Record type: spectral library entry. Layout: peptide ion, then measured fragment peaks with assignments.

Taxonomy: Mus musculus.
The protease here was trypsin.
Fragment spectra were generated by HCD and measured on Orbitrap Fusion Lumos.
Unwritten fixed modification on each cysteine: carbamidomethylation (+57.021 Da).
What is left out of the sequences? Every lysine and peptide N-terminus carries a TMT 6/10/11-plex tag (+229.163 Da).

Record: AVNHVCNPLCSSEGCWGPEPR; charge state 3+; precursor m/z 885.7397
133.043, 4 [imm(C(cam))]
159.091, 3 [imm(W)]
175.119, 4 [y1]
178.202, 44
183.149, 10 [internal PL-CO]
211.144, 4 [internal PL]
212.139, 2
227.102, 3 [internal PE]
230.059, 6
230.170, 6 [cleaved tag]
237.134, 2 [internal HV]
255.145, 17 [y2-NH3]
272.172, 44 [y2]
273.212, 3 [a1]
275.081, 8 [internal CN]
301.207, 8 [b1]
303.682, 2
304.198, 4
312.195, 22
317.679, 3 [b4-NH3²⁺]
326.192, 74 [b4²⁺]
349.188, 2
361.730, 5
371.175, 5 [internal PLC]
372.134, 4 [internal CNP]
372.281, 6 [a2]
374.149, 2 [internal VCN]
375.727, 20 [b5²⁺]
400.276, 16 [b2]
410.238, 9
441.744, 4
444.608, 2
455.742, 19 [b6²⁺]
467.259, 9
486.323, 7 [a3]
488.776, 7
489.025, 3
490.254, 5
498.267, 6 [y4]
498.766, 12
504.252, 5 [b7-NH3²⁺]
511.208, 2 [internal NHVC]
512.763, 35 [b7²⁺]
513.313, 3
514.319, 100 [b3]
538.262, 5 [y5-NH3]
555.288, 14 [y5]
561.290, 18 [b8²⁺]
598.336, 3
607.352, 2
609.318, 2 [b9-NH3²⁺]
609.817, 3 [b9-NH3²⁺ 13C]
619.320, 5
619.574, 4
623.383, 22 [a4]
634.353, 3 [b4-NH3]
651.377, 64 [b4]
651.420, 3
652.343, 3
676.291, 2
684.351, 2
687.353, 2
705.425, 3
707.250, 2
722.451, 6 [a5]
725.348, 2
729.050, 2
741.368, 10 [y6]
748.329, 3
749.460, 3
750.446, 20 [b5]
792.891, 2
819.468, 3
825.761, 3
826.093, 6
826.765, 3
882.481, 4 [a6]
901.397, 4 [y7]
910.477, 9 [b6]
927.499, 2
958.418, 24 [y8]
1024.518, 9 [b7]
1059.396, 3
1069.456, 4 [y9-H2O]
1087.462, 8 [y9]
1174.495, 14 [y10]
1244.517, 4
1261.525, 33 [y11]
1331.553, 2
1404.542, 5 [y12-NH3]
1421.557, 37 [y12]
1422.558, 46 [y12 13C]
1534.639, 9 [y13]
1535.641, 13 [y13 13C]
1541.693, 2
1631.692, 17 [y14]
1632.694, 27 [y14 13C]
1745.739, 5 [y15]
1889.736, 2
1906.768, 7
Match confidence: confident, 99%

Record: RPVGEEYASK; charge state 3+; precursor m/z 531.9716
136.076, 19 [imm(Y)]
159.113, 3
178.201, 11
187.071, 2
188.159, 2
193.097, 2
198.124, 4
207.113, 2
219.158, 2
226.119, 12
230.170, 51 [cleaved tag]
244.093, 2
248.181, 10
254.676, 3
269.190, 3
277.703, 2
283.187, 2 [b3-NH3²⁺]
303.184, 3
306.213, 2
313.244, 4
324.119, 3
330.270, 4
341.146, 14
344.250, 4
349.706, 4
360.698, 4
369.245, 5
370.735, 7
376.276, 39 [y1]
384.216, 3
384.733, 7 [b5²⁺]
386.272, 3 [b1]
393.222, 2
406.728, 2
410.167, 7
419.753, 2
428.178, 7
431.282, 14
435.256, 18
439.287, 4
441.238, 2
449.254, 19 [b6²⁺]
454.299, 2
455.318, 16
457.298, 2
463.308, 28 [y2]
472.308, 41
516.788, 8
525.969, 3 [precursor-H2O³⁺]
534.345, 28 [y3]
537.371, 2
539.339, 22
552.307, 2
565.366, 6 [b3-NH3]
566.304, 6 [b8²⁺]
583.377, 3
596.361, 100
618.825, 6
622.388, 8 [b4-NH3]
682.873, 4
695.429, 17
697.409, 15 [y4]
709.881, 3
711.385, 3
718.391, 13
718.891, 17
720.395, 18
723.436, 2
740.432, 2
751.430, 10 [b5-NH3]
767.426, 4
768.456, 4 [b5]
782.461, 20
785.436, 4
812.448, 3
826.451, 4 [y5]
852.477, 3
869.505, 5 [a6]
879.477, 3
880.473, 13 [b6-NH3]
897.492, 26 [b6]
899.477, 2
905.518, 2
908.525, 2
1008.520, 5
1012.516, 2 [y7]
1025.545, 4
1032.567, 4 [a7]
1043.536, 3 [b7-NH3]
1060.562, 4 [b7]
1103.605, 6 [a8]
1131.599, 4 [b8]
1190.635, 3 [y9-H2O]
1208.635, 3 [y9]
1218.632, 3 [b9]
1236.641, 3
1277.653, 3
1279.647, 2
1283.668, 3
1285.661, 3
Match confidence: confident, 99%